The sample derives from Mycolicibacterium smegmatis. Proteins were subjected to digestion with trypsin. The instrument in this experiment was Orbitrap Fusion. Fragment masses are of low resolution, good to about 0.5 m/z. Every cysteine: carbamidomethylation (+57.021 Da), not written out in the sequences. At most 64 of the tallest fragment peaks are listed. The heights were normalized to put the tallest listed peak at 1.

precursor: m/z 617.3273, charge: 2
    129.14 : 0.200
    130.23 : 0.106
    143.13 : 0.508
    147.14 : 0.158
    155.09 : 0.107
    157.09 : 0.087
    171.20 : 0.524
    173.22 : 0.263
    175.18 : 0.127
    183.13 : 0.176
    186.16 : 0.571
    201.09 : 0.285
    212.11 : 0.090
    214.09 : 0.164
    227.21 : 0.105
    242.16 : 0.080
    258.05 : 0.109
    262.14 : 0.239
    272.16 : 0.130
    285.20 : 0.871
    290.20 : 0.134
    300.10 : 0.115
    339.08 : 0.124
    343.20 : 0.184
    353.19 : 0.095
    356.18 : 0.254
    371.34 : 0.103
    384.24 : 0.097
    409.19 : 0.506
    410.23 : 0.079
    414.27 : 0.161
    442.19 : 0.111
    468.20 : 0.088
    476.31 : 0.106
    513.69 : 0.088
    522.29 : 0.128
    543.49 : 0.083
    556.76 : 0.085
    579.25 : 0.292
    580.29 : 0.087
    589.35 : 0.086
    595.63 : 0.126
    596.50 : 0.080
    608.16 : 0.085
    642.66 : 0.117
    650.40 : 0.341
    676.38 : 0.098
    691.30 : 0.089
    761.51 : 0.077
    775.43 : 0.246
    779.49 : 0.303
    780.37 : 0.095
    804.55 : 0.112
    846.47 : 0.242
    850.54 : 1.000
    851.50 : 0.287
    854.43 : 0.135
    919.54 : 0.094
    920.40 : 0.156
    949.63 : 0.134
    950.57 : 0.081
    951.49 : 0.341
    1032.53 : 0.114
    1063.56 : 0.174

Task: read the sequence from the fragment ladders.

A precursor at m/z 617.3273 with charge 2+ means a neutral mass of 1232.640 Da.

y ladder, starting at 19.018 for water plus a proton, read from the C-terminus:
y1 147.14: +128.12 = K/Q
y2 262.14: +115.00 = D
y3 409.19: +147.05 = F
y4 522.29: +113.10 = L/I
y5 579.25: +56.96 = G
y6 650.40: +71.15 = A
y7 779.49: +129.09 = E
y8 850.54: +71.05 = A
y9 949.63: +99.09 = V
y10 1063.56: +113.93 = N
The whole peptide (MH+) lies 170.09 above the last y ion, matching a gap, perhaps A + V, or G + L/I

The b series goes from the N-terminus, and its starting value is a proton (1.007):
b2 171.20: +170.19 = a gap, perhaps A + V, or G + L/I
b3 285.20: +114.00 = N
b4 384.24: +99.04 = V

The steps fix [170.19]NVAEAGLFD(K/Q), where a mass stands for residues that they leave open. Read L as L or I.

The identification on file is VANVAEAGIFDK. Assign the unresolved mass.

170.19 Da is VA, whose residues add up to 170.106.
The peptide's calculated mass is 1232.640 Da.

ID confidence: confident
Labelled peaks:
mz,ion
147.14,y(1)
262.14,y(2)
409.19,y(3)
522.29,y(4)
579.25,y(5)
650.40,y(6)
779.49,y(7)
850.54,y(8)
949.63,y(9)
1063.56,y(10)
171.20,b(2)
285.20,b(3)
384.24,b(4)
129.14,y(1)-H2O
761.51,y(7)-H2O
143.13,a(2)
356.18,a(4)
410.23,y(3) isotope
580.29,y(5) isotope
780.37,y(7) isotope
851.50,y(8) isotope
950.57,y(9) isotope